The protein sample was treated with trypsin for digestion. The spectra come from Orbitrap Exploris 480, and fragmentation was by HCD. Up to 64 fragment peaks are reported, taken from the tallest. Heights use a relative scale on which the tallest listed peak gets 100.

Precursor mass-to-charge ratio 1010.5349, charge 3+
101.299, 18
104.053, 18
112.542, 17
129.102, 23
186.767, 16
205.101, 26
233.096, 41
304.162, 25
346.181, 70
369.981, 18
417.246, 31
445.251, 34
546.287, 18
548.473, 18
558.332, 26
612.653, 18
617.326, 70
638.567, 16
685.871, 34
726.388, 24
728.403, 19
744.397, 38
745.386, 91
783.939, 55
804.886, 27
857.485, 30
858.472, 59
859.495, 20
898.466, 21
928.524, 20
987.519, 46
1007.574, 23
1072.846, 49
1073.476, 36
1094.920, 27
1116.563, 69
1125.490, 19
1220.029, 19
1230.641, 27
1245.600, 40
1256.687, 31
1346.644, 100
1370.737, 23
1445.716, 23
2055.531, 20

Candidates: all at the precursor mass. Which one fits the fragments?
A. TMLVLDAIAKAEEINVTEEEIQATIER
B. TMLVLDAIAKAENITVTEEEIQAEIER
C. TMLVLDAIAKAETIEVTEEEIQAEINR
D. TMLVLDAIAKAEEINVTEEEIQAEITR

TMLVLDAIAKAENITVTEEEIQAEIER, labeled B. Matched fragment ions of the b and y series: 10 for A, 21 for B, 8 for C and 8 for D.

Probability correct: 99%
Annotation: imm. M 104.053, a2 205.101, b2 233.096, y2 304.162, b3 346.181, y3 417.246, b4 445.251, y4 546.287, b5 558.332, y5 617.326, b13^2+ 685.871, b7-H2O 726.388, b7 744.397, y6 745.386, b15-H2O^2+ 783.939, b8 857.485, y7 858.472, b9 928.524, y8 987.519, y9 1116.563, y10 1245.600, b12 1256.687, y11 1346.644, b13 1370.737, y12 1445.716